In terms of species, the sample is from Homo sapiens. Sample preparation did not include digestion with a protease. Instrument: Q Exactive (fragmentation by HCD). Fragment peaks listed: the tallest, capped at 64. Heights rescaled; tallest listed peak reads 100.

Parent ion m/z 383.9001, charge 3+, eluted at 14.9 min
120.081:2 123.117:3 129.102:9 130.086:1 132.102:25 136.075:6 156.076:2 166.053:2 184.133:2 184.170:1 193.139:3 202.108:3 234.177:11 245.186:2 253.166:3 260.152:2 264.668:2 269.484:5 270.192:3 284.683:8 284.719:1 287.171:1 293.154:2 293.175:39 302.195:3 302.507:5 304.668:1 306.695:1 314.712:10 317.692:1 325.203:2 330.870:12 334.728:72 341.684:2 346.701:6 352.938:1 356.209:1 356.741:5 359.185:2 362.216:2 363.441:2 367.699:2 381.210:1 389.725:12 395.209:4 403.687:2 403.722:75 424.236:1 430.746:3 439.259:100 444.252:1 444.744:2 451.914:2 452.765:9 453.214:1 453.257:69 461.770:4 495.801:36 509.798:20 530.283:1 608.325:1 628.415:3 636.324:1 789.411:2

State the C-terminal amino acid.
Leucine or isoleucine (L/I).

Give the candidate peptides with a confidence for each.
* IRHERNVIL (very strong)

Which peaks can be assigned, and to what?
y1: 132.102
y2: 245.186
b2: 270.192
b5++: 346.701
b6++: 403.722
b7++: 453.257
b8++: 509.798
b2-NH3: 253.166
b6-NH3: 789.411
b6-NH3++: 395.209
b7-H2O++: 444.252
b7-NH3++: 444.744

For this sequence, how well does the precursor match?
Theoretical m/z = 383.8999, thus error = +0.6 ppm.

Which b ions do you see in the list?
b2, b5, b6, b7 and b8.